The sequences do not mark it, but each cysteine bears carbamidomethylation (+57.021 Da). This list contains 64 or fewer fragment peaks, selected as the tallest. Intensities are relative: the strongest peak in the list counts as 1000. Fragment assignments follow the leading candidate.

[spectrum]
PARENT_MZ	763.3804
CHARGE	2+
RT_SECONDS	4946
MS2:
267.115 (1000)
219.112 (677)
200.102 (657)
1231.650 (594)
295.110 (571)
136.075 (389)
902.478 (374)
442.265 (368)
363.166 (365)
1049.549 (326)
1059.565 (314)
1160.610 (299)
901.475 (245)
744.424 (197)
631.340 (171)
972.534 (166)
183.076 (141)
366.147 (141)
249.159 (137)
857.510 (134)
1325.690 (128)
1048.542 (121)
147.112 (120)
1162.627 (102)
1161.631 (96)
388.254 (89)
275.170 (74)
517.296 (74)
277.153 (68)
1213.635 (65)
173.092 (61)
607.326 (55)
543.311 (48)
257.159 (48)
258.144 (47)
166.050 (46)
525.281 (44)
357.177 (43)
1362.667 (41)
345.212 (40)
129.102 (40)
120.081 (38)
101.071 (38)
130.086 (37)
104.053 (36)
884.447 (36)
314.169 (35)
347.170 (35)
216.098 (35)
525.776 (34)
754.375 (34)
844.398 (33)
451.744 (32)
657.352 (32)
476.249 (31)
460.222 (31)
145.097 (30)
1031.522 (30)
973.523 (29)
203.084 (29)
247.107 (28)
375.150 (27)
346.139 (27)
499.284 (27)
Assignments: {"a2": 267.115, "y11": 1231.650, "b2": 295.110, "immonium Y": 136.075, "y9": 1059.565, "y10": 1160.610, "y6": 744.424, "y5": 631.340, "y8": 972.534, "b3": 366.147, "y7": 857.510, "y1": 147.112, "y3": 388.254, "y2": 275.170, "y4": 517.296, "y11-H2O": 1213.635, "int. AT": 173.092, "y11-H2O^2": 607.326, "y2-H2O": 257.159, "y2-NH3": 258.144, "int. LNE": 357.177, "y1-H2O": 129.102, "immonium Q": 101.071, "y1-NH3": 130.086, "immonium M": 104.053, "parent-H2O^2": 754.375, "int. AT-CO": 145.097, "int. MA": 203.084, "int. ATSD": 375.150, "y4-H2O": 499.284}
Best match: YMATSDLLNELQK
Confidence: 99%
Other possibilities: none in contention
Mods: none; Chemical formula: C66H108N16O23S; Calculated mass: 1524.7494 Da; Precursor error: -2.1 ppm; Explained intensity: 52%; Cleavages seen: 11 of 12; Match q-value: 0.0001; Order taken from the database: Y1-M2

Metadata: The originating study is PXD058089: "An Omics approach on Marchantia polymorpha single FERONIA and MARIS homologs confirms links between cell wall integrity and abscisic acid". Organism of origin: Marchantia polymorpha. The sample: run type: fraction series; material: thallus with rhizoids; pooled conditions: Tak-1, Tak-2, Mpfer-1, Mpmri-1; extract: strong cation exchange fractionation; fraction: SCX fraction 6. Proteins were digested with trypsin. Spectra from Q Exactive Plus, fragmentation method HCD.